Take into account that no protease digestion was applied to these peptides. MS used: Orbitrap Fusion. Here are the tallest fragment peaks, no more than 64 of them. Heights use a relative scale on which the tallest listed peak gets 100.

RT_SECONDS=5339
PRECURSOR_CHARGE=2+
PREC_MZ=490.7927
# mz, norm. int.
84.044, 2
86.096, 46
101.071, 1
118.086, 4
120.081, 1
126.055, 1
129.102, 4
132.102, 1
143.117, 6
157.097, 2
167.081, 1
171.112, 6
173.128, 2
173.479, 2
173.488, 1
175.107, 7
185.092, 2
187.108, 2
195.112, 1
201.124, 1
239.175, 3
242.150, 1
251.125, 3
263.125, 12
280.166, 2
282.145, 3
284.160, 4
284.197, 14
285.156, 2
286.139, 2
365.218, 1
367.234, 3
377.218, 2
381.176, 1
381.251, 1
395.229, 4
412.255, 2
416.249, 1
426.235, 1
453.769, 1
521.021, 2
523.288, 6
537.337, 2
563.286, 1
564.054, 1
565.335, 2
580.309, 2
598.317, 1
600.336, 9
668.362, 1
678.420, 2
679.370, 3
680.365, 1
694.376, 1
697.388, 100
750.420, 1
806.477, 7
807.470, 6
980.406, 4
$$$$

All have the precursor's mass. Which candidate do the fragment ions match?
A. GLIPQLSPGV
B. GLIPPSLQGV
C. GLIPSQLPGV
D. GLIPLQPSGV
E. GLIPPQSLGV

Option B, GLIPPSLQGV.

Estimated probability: 99%
Peaks accounted for: y1 +V (118.086) | y2 +G (175.107) | y4 +LQ (416.249) | y6 +PS (600.336) | y7 +P (697.388) | b2 +GL (171.112) | b3 +I (284.197) | b4 +P (381.251) | b6 +PS (565.335) | b7 +L (678.420) | b8 +Q (806.477) | y2-H2O (157.097) | y3-H2O (285.156) | y3-NH3 (286.139) | y7-NH3 (680.365) | a2 (143.117) | a6 (537.337) | int PS-H2O (167.081) | int SL-CO (173.128) | int PS (185.092) | int PP (195.112) | int SL (201.124) | int LQ (242.150) | int PPS (282.145) | int IPPS (395.229) | int PSLQ (426.235) | int PPSLQ (523.288) | int PPSLQG (580.309) | imm(Q-NH3) (84.044) | imm(L/I) (86.096) | imm(Q) (101.071)